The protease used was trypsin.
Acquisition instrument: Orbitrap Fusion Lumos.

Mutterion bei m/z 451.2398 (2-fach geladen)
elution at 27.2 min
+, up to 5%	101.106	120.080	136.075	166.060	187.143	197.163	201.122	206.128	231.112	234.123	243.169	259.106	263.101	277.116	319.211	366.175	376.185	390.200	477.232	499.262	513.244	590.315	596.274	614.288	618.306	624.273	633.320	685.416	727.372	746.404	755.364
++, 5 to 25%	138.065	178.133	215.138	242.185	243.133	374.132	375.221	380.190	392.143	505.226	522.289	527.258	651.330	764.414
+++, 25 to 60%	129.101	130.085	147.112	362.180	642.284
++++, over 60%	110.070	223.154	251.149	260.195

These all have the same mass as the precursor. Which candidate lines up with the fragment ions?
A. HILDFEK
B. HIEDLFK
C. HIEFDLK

Candidate C. Totals of matched b and y ions: 5 for A, 7 for B and 11 for C.

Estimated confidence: 99%
Marked peaks:
101.106 → immonium K
110.070 → immonium H
120.080 → immonium F
129.101 → y1-H2O+
130.085 → y1-NH3+
147.112 → y1+
215.138 → int IE-CO
223.154 → a2+
242.185 → y2-H2O+
243.133 → int IE
243.169 → y2-NH3+
251.149 → b2+
259.106 → int EF-H2O
260.195 → y2+
263.101 → int FD
277.116 → int EF
362.180 → b3-H2O+
374.132 → int EFD-H2O
375.221 → y3+
376.185 → int FDL
380.190 → b3+
390.200 → int IEF
392.143 → int EFD
499.262 → a4+
505.226 → int IEFD
522.289 → y4+
527.258 → b4+
614.288 → a5+
624.273 → b5-H2O+
633.320 → y5-H2O+
642.284 → b5+
651.330 → y5+
727.372 → a6+
746.404 → y6-H2O+
755.364 → b6+
764.414 → y6+